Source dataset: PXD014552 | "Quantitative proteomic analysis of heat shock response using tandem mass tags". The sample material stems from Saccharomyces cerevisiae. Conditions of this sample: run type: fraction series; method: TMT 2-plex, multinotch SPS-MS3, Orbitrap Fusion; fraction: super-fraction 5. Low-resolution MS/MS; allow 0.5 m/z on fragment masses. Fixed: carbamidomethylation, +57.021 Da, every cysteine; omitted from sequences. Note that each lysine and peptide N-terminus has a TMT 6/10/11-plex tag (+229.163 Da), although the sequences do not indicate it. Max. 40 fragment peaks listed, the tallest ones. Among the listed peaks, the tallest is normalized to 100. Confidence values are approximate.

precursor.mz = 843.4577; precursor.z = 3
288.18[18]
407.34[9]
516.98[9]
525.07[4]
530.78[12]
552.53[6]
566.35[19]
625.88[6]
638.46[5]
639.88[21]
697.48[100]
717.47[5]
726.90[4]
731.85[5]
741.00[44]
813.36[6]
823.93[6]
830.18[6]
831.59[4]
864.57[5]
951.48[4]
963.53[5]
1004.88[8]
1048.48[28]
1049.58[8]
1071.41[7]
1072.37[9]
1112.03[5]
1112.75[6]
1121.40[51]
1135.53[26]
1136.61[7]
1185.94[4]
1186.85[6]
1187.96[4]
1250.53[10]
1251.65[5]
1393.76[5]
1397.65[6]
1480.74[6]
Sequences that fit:
- KLISCAFDSPSFNTVDLR	99%
Chemical formula: C107[13C]8H184N26[15N]2O33S | Calculated monoisotopic mass: 2527.3510 Da | Bonds covered: 10 of 17 | Protein's organism: Saccharomyces cerevisiae | Order taken from the database: K1-I3, S4-C5, S11-F12, T14-D16, L17-R18
Peak annotations: y(2)+ at 288.18, y(6)+ at 717.47, y(8)+ at 951.48, y(9)+ at 1048.48, y(10)+ at 1135.53, y(11)+ at 1250.53, y(11)++ at 625.88, y(12)+ at 1397.65, b(3)++ at 407.34, b(5)++ at 530.78, b(6)++ at 566.35, b(7)++ at 639.88, b(8)+ at 1393.76, b(8)++ at 697.48, b(9)+ at 1480.74, b(9)++ at 741.00, b(13)++ at 963.53, b(16)++ at 1121.40, b(9)-H2O++ at 731.85, b(11)-H2O++ at 823.93, b(16)-H2O++ at 1112.03, y(9)+ M+1 at 1049.58, y(10)+ M+1 at 1136.61, y(11)+ M+1 at 1251.65